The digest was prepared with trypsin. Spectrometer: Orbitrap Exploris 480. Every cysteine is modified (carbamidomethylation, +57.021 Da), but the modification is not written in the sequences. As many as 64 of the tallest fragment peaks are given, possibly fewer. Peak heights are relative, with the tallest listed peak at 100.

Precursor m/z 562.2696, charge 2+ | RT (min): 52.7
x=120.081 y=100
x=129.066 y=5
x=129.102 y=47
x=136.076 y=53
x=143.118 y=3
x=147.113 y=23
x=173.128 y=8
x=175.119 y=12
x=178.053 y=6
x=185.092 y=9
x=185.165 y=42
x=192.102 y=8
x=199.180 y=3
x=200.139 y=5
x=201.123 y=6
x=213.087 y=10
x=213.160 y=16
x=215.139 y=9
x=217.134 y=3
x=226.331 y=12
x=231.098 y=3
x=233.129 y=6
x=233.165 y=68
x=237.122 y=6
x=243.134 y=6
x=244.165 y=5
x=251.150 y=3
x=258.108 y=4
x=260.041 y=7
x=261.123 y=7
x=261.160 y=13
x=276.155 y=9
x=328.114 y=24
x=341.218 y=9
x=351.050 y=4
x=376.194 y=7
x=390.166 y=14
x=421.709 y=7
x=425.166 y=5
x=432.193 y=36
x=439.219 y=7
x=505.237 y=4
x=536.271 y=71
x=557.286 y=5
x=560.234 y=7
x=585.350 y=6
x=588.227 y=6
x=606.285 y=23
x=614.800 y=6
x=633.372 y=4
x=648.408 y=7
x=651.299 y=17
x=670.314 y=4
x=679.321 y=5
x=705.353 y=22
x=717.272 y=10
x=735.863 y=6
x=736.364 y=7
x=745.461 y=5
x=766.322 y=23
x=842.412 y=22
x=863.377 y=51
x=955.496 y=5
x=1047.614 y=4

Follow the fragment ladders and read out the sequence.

The neutral mass is 1122.525 Da for the 2+ precursor at m/z 562.2696.

y series, C-terminal residue first, counted from water plus a proton (19.018):
y1 147.113: +128.095 = K
y2 276.155: +129.042 = E
y3 439.219: +163.064 = Y
y4 536.271: +97.052 = P
y5 651.299: +115.028 = D
y6 766.322: +115.023 = D
y7 863.377: +97.055 = P
Step from the final y ion to the whole peptide (MH+): 260.15 = possibly F + L/I

So far the sequence reads {260.15}PDDPYEK, with masses in place of the unread parts.

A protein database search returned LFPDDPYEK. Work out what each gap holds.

- LF: calculated 260.152, observed 260.15
Its calculated mass is 1122.523 Da, and the precursor gives 1122.525.

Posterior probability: 99%
Assignments: 147.113 [y1+], 276.155 [y2+], 439.219 [y3+], 536.271 [y4+], 651.299 [y5+], 766.322 [y6+], 863.377 [y7+], 432.193 [y7++], 261.160 [b2+], 129.102 [y1-H2O+], 233.165 [a2+], 185.092 [PD-CO internal], 213.087 [PD internal], 233.129 [PY-CO internal], 261.123 [PY internal], 328.114 [PDD internal], 390.166 [PYE internal], 425.166 [PDDP internal], 588.227 [PDDPY internal], 717.272 [PDDPYE internal], 120.081 [immonium F], 136.076 [immonium Y]